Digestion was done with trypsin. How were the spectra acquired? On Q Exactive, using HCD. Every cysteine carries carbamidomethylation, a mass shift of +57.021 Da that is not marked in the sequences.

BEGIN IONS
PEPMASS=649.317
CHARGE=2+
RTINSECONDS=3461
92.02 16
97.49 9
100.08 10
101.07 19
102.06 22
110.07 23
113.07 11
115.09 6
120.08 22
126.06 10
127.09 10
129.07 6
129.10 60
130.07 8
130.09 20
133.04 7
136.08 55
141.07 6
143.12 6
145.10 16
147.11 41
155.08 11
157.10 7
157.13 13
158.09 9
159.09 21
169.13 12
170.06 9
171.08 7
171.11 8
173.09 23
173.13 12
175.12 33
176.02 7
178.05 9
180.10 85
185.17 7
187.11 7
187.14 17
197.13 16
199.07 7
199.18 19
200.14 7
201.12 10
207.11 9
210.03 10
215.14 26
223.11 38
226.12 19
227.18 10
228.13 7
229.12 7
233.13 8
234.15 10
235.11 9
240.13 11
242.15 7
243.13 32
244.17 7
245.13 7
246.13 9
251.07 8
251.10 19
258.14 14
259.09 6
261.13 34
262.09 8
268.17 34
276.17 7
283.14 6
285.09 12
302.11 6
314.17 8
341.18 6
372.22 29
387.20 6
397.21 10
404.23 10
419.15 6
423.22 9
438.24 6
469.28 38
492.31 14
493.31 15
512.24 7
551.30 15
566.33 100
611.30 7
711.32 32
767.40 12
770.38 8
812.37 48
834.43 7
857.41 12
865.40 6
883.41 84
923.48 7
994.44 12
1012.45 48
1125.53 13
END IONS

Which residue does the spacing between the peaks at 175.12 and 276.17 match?
A difference of 101.05 is observed; it matches threonine (T), residue mass 101.05.

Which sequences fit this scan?
#1 ATLEATCFQTR | 99%

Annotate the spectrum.
101.07 → immonium Q
102.06 → immonium E
120.08 → immonium F
133.04 → immonium C(cam)
145.10 → a2
155.08 → b2-H2O
158.09 → y1-NH3
173.09 → b2
175.12 → y1
268.17 → b3-H2O
276.17 → y2
314.17 → internal LEA
387.20 → y3-NH3
397.21 → b4-H2O
404.23 → y3
551.30 → y4
711.32 → y5
812.37 → y6
865.40 → y7-H2O
883.41 → y7
994.44 → y8-H2O
1012.45 → y8
1125.53 → y9

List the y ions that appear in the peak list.
y1, y2, y3, y4, y5, y6, y7, y8 and y9.